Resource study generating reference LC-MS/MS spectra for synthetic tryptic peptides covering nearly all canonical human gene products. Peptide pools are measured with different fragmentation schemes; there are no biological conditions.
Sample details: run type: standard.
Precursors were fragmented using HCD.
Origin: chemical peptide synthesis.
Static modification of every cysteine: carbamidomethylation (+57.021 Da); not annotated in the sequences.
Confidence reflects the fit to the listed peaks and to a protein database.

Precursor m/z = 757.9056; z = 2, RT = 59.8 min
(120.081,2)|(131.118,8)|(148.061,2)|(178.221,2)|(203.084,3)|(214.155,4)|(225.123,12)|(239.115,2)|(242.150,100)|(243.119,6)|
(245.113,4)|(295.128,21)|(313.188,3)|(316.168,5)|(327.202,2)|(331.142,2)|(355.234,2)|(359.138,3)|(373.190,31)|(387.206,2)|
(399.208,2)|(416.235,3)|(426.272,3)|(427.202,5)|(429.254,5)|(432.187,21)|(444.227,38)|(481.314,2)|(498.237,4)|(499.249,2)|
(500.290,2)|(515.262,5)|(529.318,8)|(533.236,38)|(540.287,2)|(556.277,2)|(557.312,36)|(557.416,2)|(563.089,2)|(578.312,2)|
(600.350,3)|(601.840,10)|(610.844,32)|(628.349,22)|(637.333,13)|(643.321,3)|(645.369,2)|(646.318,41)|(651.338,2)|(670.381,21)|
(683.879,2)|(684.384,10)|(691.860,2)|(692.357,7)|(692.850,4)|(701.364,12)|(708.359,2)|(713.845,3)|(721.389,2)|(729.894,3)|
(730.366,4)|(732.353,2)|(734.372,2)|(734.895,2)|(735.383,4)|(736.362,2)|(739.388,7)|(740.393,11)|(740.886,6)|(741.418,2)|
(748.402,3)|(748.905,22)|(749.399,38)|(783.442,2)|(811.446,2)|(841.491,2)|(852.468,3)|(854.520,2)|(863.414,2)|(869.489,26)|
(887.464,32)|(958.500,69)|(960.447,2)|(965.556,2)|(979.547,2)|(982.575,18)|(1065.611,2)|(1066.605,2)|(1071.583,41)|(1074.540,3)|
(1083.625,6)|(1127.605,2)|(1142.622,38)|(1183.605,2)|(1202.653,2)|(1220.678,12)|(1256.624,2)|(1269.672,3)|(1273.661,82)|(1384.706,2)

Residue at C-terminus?
E = glutamate.

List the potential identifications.
LQMALAQILTHFE - near certain

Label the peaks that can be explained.
148.061 -> y1, 295.128 -> y2, 432.187 -> y3, 533.236 -> y4, 646.318 -> y5, 887.464 -> y7, 958.500 -> y8, 1071.583 -> y9, 1142.622 -> y10, 1273.661 -> y11, 637.333 -> y11^2, 701.364 -> y12^2, 242.150 -> b2, 373.190 -> b3, 444.227 -> b4, 557.312 -> b5, 628.349 -> b6, 869.489 -> b8, 982.575 -> b9, 1083.625 -> b10, 1220.678 -> b11, 610.844 -> b11^2, 684.384 -> b12^2, 1256.624 -> y11-17, 692.357 -> y12-18^2, 692.850 -> y12-17^2, 225.123 -> b2-17, 427.202 -> b4-17, 540.287 -> b5-17, 852.468 -> b8-17, 965.556 -> b9-17, 1065.611 -> b10-18, 1066.605 -> b10-17, 601.840 -> b11-18^2, 214.155 -> a2, 416.235 -> a4, 529.318 -> a5, 600.350 -> a6, 841.491 -> a8, 748.905 -> precursor-18^2, 749.399 -> precursor-17^2, 203.084 -> int(MA), 239.115 -> int(TH), 313.188 -> int(LAQ), 316.168 -> int(MAL), 331.142 -> int(QMA), 355.234 -> int(QIL), 387.206 -> int(MALA), 426.272 -> int(LAQI), 120.081 -> imm. F

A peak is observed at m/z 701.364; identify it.
Peak at m/z 701.364, assigned y12^2: the last 12 residues (QMALAQILTHFE), charge 2+.

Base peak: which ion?
What appears at m/z 242.150 is b2, namely the first 2 residues (LQ), charge 1+.

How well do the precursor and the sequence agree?
From the calculated m/z, 757.9054, an error of +0.2 ppm follows.